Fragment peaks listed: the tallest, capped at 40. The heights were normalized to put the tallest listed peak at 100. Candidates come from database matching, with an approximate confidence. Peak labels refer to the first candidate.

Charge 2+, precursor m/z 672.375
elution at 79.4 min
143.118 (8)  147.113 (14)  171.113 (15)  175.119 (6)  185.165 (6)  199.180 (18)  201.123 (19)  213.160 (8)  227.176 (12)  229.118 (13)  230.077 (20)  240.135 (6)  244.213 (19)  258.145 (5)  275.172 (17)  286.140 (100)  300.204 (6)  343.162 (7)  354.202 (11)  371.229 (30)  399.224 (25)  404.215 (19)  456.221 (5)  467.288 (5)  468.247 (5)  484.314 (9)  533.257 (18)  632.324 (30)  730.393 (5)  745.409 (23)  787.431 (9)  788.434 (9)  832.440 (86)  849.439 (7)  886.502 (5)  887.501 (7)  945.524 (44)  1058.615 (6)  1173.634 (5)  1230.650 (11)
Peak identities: 147.11: y1, 275.17: y3, 404.22: y4, 533.26: y5, 632.32: y6, 745.41: y7, 832.44: y8, 945.52: y9, 1058.62: y10, 1173.63: y11, 1230.65: y12, 171.11: b2, 286.14: b3, 399.22: b4, 201.12: y2-NH3, 143.12: a2, 258.15: a3, 371.23: a4, 185.17: int IV-CO, 199.18: int LL-CO, 213.16: int IV, 227.18: int LL, 229.12: int DL
Peptide matches: {"LGDLLSIVEEGAK": 0.99}
Formula: C59H102N14O21; Calculated monoisotopic mass: 1342.7344 Da; Backbone bonds with an ion: 11 of 12; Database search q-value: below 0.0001; Organism: Entamoeba histolytica; Precursor neutral mass: 1342.735 Da; Order not shown by the fragments: G11-A12

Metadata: Species: Entamoeba histolytica HM-1:IMSS. The study asks which proteins bind the Rho small GTPase EhRacM, a negative regulator of macropinocytosis in Entamoeba histolytica. HA-tagged EhRacM and an empty HA vector (mock) were expressed in trophozoites, crosslinked, and immunoprecipitated with anti-HA. Three independent co-IP pairs were analysed by shotgun proteomics. Experimental condition: strain: HM-1:IMSS; material: trophozoites; genotype: HA-EhRacM overexpression; treatment: DSP crosslinking; medium: BIS medium; extract: anti-HA co-immunoprecipitation eluate. Digest: trypsin. Spectra were acquired on Orbitrap Fusion Lumos.